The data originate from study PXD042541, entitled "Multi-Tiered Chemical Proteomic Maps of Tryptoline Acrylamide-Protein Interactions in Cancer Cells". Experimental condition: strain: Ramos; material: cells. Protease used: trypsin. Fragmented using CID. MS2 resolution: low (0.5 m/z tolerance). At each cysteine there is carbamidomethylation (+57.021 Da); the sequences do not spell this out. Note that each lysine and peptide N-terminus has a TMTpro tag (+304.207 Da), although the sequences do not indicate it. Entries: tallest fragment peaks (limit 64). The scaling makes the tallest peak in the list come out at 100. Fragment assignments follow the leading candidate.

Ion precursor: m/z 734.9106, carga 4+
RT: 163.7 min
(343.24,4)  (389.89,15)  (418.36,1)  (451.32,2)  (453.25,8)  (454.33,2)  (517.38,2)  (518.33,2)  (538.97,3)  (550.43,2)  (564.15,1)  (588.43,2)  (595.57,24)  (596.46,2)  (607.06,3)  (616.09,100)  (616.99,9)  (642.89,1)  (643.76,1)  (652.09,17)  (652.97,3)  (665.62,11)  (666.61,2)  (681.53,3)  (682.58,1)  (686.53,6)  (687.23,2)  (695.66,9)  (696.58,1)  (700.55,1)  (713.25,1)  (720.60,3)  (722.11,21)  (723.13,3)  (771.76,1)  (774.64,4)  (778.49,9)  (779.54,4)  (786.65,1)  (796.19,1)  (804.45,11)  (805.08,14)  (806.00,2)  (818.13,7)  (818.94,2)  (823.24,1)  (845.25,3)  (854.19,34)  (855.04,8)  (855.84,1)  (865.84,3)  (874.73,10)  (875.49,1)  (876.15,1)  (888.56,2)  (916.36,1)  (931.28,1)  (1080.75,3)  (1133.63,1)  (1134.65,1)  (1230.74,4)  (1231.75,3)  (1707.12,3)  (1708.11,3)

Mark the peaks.
y3 343.24, y6 681.53, y7 778.49, y7²⁺ 389.89, y11 1230.74, y11²⁺ 616.09, y12²⁺ 665.62, y14²⁺ 774.64, y15²⁺ 818.13, y16²⁺ 874.73, b2 517.38, b3 588.43, b8²⁺ 538.97, b9²⁺ 595.57, b10²⁺ 652.09, b11²⁺ 695.66, b13²⁺ 804.45, b14 1707.12, b14²⁺ 854.19, y4-H2O 453.25, b12-H2O²⁺ 722.11, b14-H2O²⁺ 845.25, y4-H2O isotope 454.33, y6 isotope 682.58, y7 isotope 779.54, y11 isotope 1231.75, b14 isotope 1708.11

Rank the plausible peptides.
#1 LVAGSTDQLLSAFVPPEEPPLQPAR (confident)